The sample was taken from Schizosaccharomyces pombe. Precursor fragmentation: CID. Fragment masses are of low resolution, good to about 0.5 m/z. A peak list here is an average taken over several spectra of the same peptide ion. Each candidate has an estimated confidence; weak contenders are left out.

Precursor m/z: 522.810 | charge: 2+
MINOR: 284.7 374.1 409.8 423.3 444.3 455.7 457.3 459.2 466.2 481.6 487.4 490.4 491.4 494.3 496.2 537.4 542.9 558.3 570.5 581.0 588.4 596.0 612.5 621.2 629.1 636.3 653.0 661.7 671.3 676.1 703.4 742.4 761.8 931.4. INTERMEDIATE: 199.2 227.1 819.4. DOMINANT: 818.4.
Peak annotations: y3 +YFK 457.3; y4 +T 558.3; y5 +I 671.3; y6 +F 818.4; y7 +I 931.4; b2 +II 227.1; b3 +F 374.1; b4 +I 487.4; a2 199.2; a4 459.2; y6 isotope 819.4
Leading candidate: IIFITYFK (confidence 99%)
PTMs: none | Chemical formula: C55H81N9O11 | Monoisotopic mass: 1043.6056 Da | Intensity explained: 81% | Species: Schizosaccharomyces pombe | Order taken from the database: Y6-K8